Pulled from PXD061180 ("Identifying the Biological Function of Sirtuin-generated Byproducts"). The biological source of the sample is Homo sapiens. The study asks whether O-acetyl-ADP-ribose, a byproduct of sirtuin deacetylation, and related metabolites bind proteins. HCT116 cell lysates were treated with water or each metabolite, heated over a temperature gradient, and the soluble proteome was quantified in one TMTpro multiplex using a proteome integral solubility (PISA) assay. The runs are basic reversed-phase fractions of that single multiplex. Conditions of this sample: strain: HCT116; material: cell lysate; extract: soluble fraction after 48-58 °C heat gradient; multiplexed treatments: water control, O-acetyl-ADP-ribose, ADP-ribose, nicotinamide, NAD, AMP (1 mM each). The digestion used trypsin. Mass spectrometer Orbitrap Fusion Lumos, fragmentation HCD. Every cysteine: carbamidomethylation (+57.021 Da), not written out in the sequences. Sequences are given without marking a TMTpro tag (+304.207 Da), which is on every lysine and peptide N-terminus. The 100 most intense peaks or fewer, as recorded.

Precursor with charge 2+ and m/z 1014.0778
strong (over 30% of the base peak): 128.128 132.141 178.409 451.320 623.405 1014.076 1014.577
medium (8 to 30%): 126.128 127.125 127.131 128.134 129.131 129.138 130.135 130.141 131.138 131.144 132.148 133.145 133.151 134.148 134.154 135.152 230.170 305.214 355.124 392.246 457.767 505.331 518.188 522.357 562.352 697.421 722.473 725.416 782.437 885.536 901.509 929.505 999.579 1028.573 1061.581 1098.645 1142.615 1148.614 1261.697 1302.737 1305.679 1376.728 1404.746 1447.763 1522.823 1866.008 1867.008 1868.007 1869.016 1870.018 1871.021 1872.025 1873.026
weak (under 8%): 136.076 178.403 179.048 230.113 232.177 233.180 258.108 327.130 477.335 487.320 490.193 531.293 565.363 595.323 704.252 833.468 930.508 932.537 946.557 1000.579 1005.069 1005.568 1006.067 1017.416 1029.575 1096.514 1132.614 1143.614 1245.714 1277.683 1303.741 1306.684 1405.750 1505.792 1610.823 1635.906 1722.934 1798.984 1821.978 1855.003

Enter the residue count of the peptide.
It has 13 residues.

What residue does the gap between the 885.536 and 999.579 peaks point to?
Peak-to-peak difference 114.043; matches asparagine (N), residue mass 114.043.

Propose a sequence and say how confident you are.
{"SLGYGFVNYVTAK": "99%"}

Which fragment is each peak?
1014.076  parent^2
1014.577  parent^2 isotope
623.405  y3
128.128  tag reporter
451.320  y1
132.141  tag reporter
131.144  tag reporter
131.138  tag reporter
128.134  tag reporter
126.128  tag reporter
129.131  tag reporter
127.131  tag reporter
133.145  tag reporter
130.135  tag reporter
1305.679  b9
929.505  b6
133.151  tag reporter
127.125  tag reporter
1028.573  b7
129.138  tag reporter
130.141  tag reporter
999.579  y6
522.357  y2
134.154  tag reporter
1142.615  b8
1404.746  b10
135.152  tag reporter
725.416  b4
132.148  tag reporter
392.246  b1
134.148  tag reporter
782.437  b5
562.352  b3
722.473  y4
505.331  b2
885.536  y5
305.214  whole tag
1098.645  y7
1302.737  y9
901.509  a6
697.421  a4
1522.823  y11
1505.792  b11
1405.750  b10 isotope
1306.684  b9 isotope
1000.579  a7
1005.568  parent-NH3^2
1143.614  b8 isotope
1277.683  a9
487.320  b2-H2O
930.508  b6 isotope
1245.714  y8
1635.906  y12
1006.067  parent-NH3^2 isotope
1005.069  parent-H2O^2
477.335  a2
136.076  imm Y
1029.575  b7 isotope
1303.741  y9 isotope

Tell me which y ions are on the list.
y1, y2, y3, y4, y5, y6, y7, y8, y9, y11 and y12.